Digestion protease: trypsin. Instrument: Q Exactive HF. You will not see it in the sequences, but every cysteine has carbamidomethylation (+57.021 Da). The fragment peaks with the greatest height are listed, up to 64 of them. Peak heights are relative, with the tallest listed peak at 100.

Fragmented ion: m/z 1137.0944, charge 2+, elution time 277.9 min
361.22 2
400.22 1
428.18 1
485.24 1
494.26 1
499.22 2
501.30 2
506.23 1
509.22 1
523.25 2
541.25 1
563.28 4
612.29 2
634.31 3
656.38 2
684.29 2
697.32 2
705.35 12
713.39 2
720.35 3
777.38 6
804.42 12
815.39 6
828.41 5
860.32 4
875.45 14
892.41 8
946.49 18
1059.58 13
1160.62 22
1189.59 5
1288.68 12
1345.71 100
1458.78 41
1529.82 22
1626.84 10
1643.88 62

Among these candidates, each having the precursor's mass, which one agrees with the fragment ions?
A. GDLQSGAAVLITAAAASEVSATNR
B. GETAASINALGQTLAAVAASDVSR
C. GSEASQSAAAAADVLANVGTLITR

B fits best.

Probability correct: 0.99
Fragment annotation:
361.22,y3
400.22,int LGQT
499.22,b6-H2O
563.28,y5
612.29,b7-H2O
634.31,y6
705.35,y7
804.42,y8
815.39,b9
875.45,y9
946.49,y10
1059.58,y11
1160.62,y12
1288.68,y13
1345.71,y14
1458.78,y15
1529.82,y16
1626.84,y17-NH3
1643.88,y17